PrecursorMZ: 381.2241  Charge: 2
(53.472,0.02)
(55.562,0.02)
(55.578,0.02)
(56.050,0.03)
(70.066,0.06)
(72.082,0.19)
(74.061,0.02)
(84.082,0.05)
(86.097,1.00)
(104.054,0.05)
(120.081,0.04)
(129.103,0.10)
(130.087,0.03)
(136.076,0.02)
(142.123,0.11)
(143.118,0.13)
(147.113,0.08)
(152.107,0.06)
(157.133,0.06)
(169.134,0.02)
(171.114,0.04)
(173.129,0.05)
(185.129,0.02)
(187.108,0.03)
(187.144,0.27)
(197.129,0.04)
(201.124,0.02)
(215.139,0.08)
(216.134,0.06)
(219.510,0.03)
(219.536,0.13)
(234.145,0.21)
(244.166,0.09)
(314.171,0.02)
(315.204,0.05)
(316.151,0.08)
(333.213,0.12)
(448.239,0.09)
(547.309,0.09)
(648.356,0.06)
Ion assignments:
imm L/I: 86.097
a2+: 187.144
y2+: 234.145
imm V: 72.082
y3+: 333.213
y1-H2O+: 129.103
y4+: 448.239
y5+: 547.309
b2+: 215.139
y1+: 147.113
int TVD: 316.151
y2-H2O+: 216.134
y6+: 648.356
imm K-NH3: 84.082
int TV-CO: 173.129
y3-H2O+: 315.204
b2-H2O+: 197.129
int VS: 187.108
y1-NH3+: 130.087
int VDV: 314.171
imm T: 74.061
int TV: 201.124
Best candidate: LTVDVSK
Confidence in the match: confident, 99%
Alternatives: none found
Modified residues: none; Formula: C33H60N8O12; Matched intensity: 74%; Cleavages seen: 6 of 6; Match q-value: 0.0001; Source protein: Ryanodine receptor (RyR, Q24498); Organism: Drosophila melanogaster; Observed mass: 760.434 Da; Order not shown by the fragments: none

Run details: This sample is of Drosophila melanogaster origin. Sample details: material: flight muscle. The protease here was trypsin. The fragmentation method was HCD, and the measurements were made on Q Exactive HF.